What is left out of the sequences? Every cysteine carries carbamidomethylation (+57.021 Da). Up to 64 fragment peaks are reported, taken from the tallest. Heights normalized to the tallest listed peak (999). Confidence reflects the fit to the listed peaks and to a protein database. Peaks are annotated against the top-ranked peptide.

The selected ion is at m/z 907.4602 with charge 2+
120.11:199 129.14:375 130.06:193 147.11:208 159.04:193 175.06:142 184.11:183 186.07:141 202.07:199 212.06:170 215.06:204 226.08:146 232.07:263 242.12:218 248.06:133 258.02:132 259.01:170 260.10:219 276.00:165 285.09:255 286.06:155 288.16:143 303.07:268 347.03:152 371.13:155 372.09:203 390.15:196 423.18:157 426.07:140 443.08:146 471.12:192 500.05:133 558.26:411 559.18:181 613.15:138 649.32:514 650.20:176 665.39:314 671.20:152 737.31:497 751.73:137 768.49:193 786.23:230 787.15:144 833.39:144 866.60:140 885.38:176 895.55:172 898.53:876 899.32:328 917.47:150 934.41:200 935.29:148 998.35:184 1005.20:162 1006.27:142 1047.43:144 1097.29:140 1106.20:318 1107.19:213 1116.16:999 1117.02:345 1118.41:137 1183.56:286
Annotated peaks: 147.11 [y1+ +K] | 423.18 [y3+ +YL] | 649.32 [y5+ +PE] | 786.23 [y6+ +H] | 885.38 [y7+ +V] | 1183.56 [y10+ +GQL] | 129.14 [y1-H2O+] | 371.13 [b3-H2O+] | 372.09 [b3-NH3+] | 613.15 [b5-H2O+] | 671.20 [b6-NH3+] | 232.07 [a2+] | 242.12 [y2-H2O+ or b2-H2O+] | 260.10 [b2+ or y2+] | 500.05 [b4-H2O+ or y8++] | 898.53 [parent-H2O++] | 650.20 [y5+ M+1] | 787.15 [y6+ M+1]
First choice: QMEELGQLVHPEYLK (99%)
PTMs: none
Elemental formula: C81H128N20O25S
Calculated mass: 1812.9080 Da
Error: -1.2 ppm
Share of listed intensity explained: 32%
Precursor neutral mass: 1812.906 Da
Order not fixed by the main ion series: Q1-L5, G6-L8, P11-E12, Y13-L14

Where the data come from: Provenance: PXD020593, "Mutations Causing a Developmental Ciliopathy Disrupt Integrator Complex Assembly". The study covers Drosophila melanogaster and Homo sapiens. The study identifies INTS13 germline variants in families with an oral-facial-digital ciliopathy and tests how they affect Integrator complex assembly. These runs are affinity pull-downs from nuclear extracts of S2 cells expressing tagged wild-type INTS13, the two patient-derived INTS13 variants, or INTS15, compared with control pull-downs, to identify co-purifying Integrator subunits. Experimental condition: strain: S2. The digest was prepared with trypsin. Measured on Orbitrap Fusion. The fragment scans are low resolution (about ±0.5 m/z).